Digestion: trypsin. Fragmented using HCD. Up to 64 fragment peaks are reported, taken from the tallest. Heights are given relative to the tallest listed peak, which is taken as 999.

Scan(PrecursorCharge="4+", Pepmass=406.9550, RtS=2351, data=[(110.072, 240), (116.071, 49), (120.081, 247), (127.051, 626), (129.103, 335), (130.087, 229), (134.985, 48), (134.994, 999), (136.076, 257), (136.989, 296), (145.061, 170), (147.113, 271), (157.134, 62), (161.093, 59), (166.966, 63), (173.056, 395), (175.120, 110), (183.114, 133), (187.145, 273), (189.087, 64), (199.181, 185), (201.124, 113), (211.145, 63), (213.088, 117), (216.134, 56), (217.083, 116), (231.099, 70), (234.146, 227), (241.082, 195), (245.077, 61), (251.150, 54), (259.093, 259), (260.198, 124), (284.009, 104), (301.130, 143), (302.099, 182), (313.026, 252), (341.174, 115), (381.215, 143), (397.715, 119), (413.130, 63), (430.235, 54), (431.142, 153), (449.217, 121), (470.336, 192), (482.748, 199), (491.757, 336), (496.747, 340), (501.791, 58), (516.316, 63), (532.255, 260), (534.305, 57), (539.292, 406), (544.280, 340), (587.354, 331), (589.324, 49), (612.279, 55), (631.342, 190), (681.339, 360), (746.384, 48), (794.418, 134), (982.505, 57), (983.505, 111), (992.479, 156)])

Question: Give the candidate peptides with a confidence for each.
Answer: {"GDEEVISTLHYFSK": "almost certain, 99%"}

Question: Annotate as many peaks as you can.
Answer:
147.113 → y1 +K
234.146 → y2 +S
381.215 → y3 +F
544.280 → y4 +Y
681.339 → y5 +H
341.174 → y5++
794.418 → y6 +L
397.715 → y6++
982.505 → y8 +ST
491.757 → y8++
173.056 → b2 +GD
302.099 → b3 +E
431.142 → b4 +E
129.103 → y1-H2O
130.087 → y1-NH3
216.134 → y2-H2O
482.748 → y8-H2O++
539.292 → y9-H2O++
589.324 → y10-NH3++
413.130 → b4-H2O
532.255 → b10-H2O++
145.061 → a2
161.093 → internal-ST-CO
183.114 → internal-IS-H2O
189.087 → internal-ST
201.124 → internal-IS
217.083 → internal-DE-CO
231.099 → internal-EE-CO
241.082 → internal-EE-H2O
245.077 → internal-DE
251.150 → internal-LH
259.093 → internal-EE
301.130 → internal-HY
110.072 → Imm-H
120.081 → Imm-F
136.076 → Imm-Y